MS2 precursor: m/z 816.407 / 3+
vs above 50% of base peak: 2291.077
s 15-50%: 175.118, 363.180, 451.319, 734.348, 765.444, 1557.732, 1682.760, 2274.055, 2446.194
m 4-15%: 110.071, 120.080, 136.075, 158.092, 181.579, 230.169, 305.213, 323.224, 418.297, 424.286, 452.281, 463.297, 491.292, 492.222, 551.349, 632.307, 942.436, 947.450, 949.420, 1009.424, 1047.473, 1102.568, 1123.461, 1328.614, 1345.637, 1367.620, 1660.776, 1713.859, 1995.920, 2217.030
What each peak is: 120.080 [imm F]; 158.092 [y1-NH3+]; 175.118 [y1+]; 305.213 [intact tag]; 363.180 [y3+]; 424.286 [a1+]; 452.281 [b1+]; 492.222 [y4+]; 551.349 [b2+]; 734.348 [y6+]; 765.444 [b4+]; 1047.473 [y9+]; 1102.568 [b7+]; 1328.614 [y12-NH3+]; 1345.637 [y12+]; 1682.760 [y15+]; 1713.859 [b13+]; 1995.920 [y18+]
Likeliest peptide: (tmtpro)-FVVDLSDQVAPTDIEEGMR plus a sodium ion in place of a proton (+21.982 Da), site not determined
Posterior probability: 90%
Protein match: 26S proteasome regulatory subunit 7 (Psmc2, P46471) | Position in protein: 121-139 | Protein's organism: Mus musculus | Neutral mass: 2446.199 Da

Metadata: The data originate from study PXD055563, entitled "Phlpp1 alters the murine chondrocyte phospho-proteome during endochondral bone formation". Sample from Mus musculus. The sample: material: chondrocytes; extract: total protein (unenriched); fraction: 11. Cleaved with trypsin. For these measurements the instrument was Orbitrap Fusion Lumos.